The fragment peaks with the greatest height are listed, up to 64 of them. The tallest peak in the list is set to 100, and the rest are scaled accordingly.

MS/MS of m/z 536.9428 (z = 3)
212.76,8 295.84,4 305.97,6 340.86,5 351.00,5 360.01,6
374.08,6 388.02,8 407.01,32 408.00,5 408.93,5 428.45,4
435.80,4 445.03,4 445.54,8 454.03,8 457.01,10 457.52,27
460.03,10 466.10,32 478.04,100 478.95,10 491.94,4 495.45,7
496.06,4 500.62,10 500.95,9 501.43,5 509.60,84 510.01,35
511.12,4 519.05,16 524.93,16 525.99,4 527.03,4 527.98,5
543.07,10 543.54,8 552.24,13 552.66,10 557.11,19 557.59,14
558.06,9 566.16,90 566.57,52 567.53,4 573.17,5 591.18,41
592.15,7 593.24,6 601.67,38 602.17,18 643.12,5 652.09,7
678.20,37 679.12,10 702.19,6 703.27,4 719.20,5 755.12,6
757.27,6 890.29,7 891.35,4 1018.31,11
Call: GQLHELPDQLATMR - very high, 99%
Elemental formula: C68H113N21O22S
Calculated monoisotopic mass: 1607.8090 Da
Error: -1.5 ppm
Intensity explained: 65%
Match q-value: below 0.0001
Peak annotations: 478.04 y4, 566.16 b10++, 509.60 b9++, 591.18 y5, 601.67 b11++, 678.20 b6, 407.01 y3, 466.10 y8++, 457.52 y8-NH3++ or y8-H2O++, 557.11 b10-H2O++, 1018.31 b9, 460.03 y4-H2O, 679.12 b6 isotope, 500.62 b9-H2O++, 478.95 y4 isotope, 445.54 b8++, 388.02 b7++, 592.15 y5 isotope, 652.09 b12++, 890.29 b8, 702.19 y6-NH3, 757.27 b7-H2O, 305.97 y2, 360.01 y6++, 719.20 y6, 408.00 y3 isotope, 573.17 y5-H2O, 891.35 b8 isotope

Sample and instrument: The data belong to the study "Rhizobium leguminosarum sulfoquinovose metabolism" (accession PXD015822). The sample was taken from Rhizobium cf. leguminosarum. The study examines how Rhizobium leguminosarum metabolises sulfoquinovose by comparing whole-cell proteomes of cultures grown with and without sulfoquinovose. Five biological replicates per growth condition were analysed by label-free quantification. Sample details: material: whole cell lysate; treatment: sulfoquinovose. The digesting enzyme was trypsin. The instrument in this experiment was LTQ Orbitrap Elite; ions were fragmented by CID. Fragments were measured at unit resolution, so match them within 0.5 m/z.